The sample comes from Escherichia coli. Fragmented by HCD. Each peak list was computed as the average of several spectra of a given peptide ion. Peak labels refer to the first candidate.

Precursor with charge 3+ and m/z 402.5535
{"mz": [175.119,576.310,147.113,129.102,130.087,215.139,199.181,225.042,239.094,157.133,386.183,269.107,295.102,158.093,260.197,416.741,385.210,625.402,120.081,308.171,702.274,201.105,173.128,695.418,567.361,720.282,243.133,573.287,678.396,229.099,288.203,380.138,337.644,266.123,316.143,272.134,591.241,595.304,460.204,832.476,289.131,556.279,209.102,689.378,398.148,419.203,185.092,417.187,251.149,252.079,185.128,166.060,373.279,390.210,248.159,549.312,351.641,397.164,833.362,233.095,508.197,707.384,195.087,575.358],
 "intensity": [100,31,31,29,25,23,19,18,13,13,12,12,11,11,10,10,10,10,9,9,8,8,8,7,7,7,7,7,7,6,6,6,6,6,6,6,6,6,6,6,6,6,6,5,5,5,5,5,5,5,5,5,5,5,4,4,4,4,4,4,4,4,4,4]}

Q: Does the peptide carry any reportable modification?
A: No reportable modification.

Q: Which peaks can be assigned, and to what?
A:
147.113: y1
260.197: y2
373.279: y3
567.361: y5
695.418: y6
832.476: y7
416.741: y7^2
243.133: b2
833.362: b7
417.187: b7^2
129.102: y1-H2O
130.087: y1-NH3
678.396: y6-NH3
215.139: a2
308.171: int GHL
380.138: int EMH-H2O
397.164: int MHQ
398.148: int EMH
460.204: int HQGH

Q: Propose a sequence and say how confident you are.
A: LEMHQGHLIK
Match confidence: 99%

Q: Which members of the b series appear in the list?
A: b2 and b7.

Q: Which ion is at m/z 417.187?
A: The peak at m/z 417.187 is b7^2: the first 7 residues (LEMHQGH), charge 2+.